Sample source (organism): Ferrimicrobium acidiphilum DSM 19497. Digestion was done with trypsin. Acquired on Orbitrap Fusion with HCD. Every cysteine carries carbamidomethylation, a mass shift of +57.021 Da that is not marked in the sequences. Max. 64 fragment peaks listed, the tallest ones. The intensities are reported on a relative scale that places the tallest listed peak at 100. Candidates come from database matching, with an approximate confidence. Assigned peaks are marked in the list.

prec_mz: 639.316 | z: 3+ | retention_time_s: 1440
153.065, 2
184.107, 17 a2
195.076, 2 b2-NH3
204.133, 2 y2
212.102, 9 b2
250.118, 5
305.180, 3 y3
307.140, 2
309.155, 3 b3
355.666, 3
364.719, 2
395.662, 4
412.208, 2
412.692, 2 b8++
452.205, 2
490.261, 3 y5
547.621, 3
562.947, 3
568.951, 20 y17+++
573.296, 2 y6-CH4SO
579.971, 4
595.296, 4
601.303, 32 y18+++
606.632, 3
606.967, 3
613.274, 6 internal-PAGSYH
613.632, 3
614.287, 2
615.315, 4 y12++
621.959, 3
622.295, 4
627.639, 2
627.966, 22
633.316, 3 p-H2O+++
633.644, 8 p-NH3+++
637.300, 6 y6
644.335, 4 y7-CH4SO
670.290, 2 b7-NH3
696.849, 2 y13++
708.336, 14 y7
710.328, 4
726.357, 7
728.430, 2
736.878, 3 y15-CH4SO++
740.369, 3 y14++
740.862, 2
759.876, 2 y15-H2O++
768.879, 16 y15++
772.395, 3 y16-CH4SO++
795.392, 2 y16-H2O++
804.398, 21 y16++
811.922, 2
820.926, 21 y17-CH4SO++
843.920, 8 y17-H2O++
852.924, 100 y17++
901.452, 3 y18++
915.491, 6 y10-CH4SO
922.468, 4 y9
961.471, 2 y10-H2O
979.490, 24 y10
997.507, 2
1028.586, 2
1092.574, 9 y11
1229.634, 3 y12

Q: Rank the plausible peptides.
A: NPPAGSYHLGTIAM[Oxidation]ANTGK [very high, 99%]